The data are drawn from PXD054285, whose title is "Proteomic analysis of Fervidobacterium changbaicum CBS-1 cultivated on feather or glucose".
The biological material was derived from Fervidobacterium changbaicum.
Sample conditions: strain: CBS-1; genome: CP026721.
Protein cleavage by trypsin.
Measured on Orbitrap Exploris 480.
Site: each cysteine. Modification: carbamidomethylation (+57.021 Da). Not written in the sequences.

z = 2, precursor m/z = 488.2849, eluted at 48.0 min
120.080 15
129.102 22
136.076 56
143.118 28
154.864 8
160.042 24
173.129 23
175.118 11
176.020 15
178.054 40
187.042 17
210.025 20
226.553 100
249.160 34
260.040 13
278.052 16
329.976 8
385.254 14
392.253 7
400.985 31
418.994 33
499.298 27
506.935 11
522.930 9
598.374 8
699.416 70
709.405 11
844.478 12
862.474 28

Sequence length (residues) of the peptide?
Residue count: 8.

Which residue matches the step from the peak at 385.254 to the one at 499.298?
The residue mass of asparagine (N) is 114.043, which matches the gap of 114.044.

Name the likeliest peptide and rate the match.
IYTVNPLR
Posterior probability: 99%

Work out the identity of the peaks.
* 136.076 = imm. Y
* 175.118 = y1
* 249.160 = a2
* 385.254 = y3
* 499.298 = y4
* 699.416 = y6
* 862.474 = y7

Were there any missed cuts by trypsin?
Count: 0.

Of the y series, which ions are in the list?
y1, y3, y4, y6 and y7.

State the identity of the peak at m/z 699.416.
Ion: y6. m/z: 699.416. Corresponds to the last 6 residues (TVNPLR), charge 1+.